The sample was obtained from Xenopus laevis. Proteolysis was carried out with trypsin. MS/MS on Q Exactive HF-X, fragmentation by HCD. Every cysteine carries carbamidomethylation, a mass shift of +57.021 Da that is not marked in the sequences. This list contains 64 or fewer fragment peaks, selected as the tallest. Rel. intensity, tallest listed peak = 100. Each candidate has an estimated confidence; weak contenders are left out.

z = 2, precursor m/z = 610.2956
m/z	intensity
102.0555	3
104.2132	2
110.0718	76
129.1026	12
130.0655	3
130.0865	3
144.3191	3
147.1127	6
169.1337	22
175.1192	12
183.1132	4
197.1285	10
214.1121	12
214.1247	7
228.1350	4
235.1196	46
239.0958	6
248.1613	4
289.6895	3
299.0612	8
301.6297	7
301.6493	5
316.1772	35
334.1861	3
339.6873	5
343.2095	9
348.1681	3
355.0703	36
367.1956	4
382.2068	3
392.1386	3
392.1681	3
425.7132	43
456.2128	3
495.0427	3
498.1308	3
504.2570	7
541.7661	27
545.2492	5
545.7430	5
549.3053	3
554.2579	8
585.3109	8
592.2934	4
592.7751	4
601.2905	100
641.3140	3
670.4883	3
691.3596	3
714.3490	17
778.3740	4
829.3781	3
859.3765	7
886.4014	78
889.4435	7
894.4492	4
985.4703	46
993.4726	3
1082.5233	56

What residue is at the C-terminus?
R, arginine.

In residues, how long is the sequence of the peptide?
11 residues.

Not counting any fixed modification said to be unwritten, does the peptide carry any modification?
None.

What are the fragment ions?
175.1192 (y1 +R); 343.2095 (y3 +PA); 585.3109 (y5 +QN); 714.3490 (y6 +E); 829.3781 (y7 +D); 886.4014 (y8 +G); 985.4703 (y9 +V); 1082.5233 (y10 +P); 541.7661 (y10(2+)); 235.1196 (b2 +HP); 334.1861 (b3 +V); 316.1772 (b3-H2O); 859.3765 (b8-H2O); 601.2905 (p-H2O(2+)); 169.1337 (int(PV-CO)); 197.1285 (int(PV)); 102.0555 (E immonium); 110.0718 (H immonium)

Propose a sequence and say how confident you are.
HPVGDEQNPAR, probability 0.99

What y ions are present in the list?
y1, y3, y5, y6, y7, y8, y9 and y10.

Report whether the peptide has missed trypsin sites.
Missed sites: 0.

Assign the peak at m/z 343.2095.
m/z 343.2095 = y3; the last 3 residues (PAR), charge 1+.